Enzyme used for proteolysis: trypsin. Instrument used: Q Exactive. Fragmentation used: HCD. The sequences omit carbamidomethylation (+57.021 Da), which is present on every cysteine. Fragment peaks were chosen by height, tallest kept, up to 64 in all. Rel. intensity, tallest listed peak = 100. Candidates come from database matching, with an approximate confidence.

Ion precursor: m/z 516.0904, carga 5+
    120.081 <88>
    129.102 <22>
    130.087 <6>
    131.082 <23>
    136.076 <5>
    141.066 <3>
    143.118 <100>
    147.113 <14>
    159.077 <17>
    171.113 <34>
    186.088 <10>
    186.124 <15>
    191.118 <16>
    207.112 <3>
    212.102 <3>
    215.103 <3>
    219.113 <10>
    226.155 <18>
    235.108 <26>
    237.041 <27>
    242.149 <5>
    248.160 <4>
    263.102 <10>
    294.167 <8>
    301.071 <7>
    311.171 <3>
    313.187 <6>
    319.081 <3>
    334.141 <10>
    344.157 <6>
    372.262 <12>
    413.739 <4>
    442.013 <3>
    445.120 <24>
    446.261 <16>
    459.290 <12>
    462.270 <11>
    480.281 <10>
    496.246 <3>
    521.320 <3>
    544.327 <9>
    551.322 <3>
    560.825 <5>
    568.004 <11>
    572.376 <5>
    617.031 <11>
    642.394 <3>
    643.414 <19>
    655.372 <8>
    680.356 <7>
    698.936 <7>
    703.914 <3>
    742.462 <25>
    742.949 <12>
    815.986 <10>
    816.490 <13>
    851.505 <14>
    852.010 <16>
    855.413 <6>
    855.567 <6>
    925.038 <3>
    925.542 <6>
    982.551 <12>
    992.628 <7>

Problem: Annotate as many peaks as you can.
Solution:
  120.081 imm. F
  129.102 y1-H2O
  130.087 y1-NH3
  131.082 int. AS-CO
  136.076 imm. Y
  141.066 int. AS-H2O
  143.118 a2
  147.113 y1
  159.077 int. AS
  171.113 b2
  186.088 int. AN
  191.118 int. FA-CO
  207.112 int. FS-CO
  215.103 int. VD
  219.113 int. FA
  226.155 int. PK
  235.108 int. FS
  242.149 b3
  263.102 int. DF
  311.171 b4-H2O
  313.187 int. SPK
  334.141 int. DFA
  344.157 int. ASAN
  372.262 y3
  459.290 y4
  496.246 b6-H2O
  544.327 y14³⁺
  568.004 y15³⁺
  572.376 y5
  617.031 y16³⁺
  642.394 y11²⁺
  643.414 y6
  655.372 y17³⁺
  698.936 y12²⁺
  742.462 y13²⁺
  815.986 y14²⁺
  816.490 y14²⁺ M+1
  851.505 y15²⁺
  852.010 y15²⁺ M+1
  855.567 y8
  925.038 y16²⁺
  982.551 y17²⁺
  992.628 y9

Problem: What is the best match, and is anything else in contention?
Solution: GLASANVDFAFSLYKHLVALSPKK
Match probability: 0.99